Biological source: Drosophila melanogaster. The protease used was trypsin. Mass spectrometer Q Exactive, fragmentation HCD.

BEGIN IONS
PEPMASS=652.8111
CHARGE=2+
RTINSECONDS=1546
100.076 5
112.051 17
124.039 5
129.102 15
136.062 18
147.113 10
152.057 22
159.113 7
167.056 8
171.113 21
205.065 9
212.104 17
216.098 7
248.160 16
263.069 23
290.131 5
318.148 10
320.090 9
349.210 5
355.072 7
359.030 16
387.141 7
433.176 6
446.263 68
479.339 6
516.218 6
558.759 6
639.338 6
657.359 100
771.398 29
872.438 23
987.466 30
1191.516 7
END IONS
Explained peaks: y(1)-H2O = 129.102, y(1) = 147.113, b(2) = 171.113, GM(+15.99) internal = 205.065, NP internal = 212.104, TN internal = 216.098, y(2) = 248.160, M(+15.99)D internal = 263.069, b(3) = 318.148, GM(+15.99)D internal = 320.090, y(3) = 349.210, b(4) = 433.176, y(4) = 446.263, b(5)-H2O = 516.218, y(10)-H2O++ = 558.759, y(6)-H2O = 639.338, y(6) = 657.359, y(7) = 771.398, y(8) = 872.438, y(9) = 987.466, y(11) = 1191.516
Proposed sequence: LGM(+15.99)DTNPNPTTK (confidence 99%)
Modified residues: oxidation on M3 | Source protein: Kinesin-like protein unc-104 (unc-104, A1ZAJ2) | Neutral mass: 1303.608 Da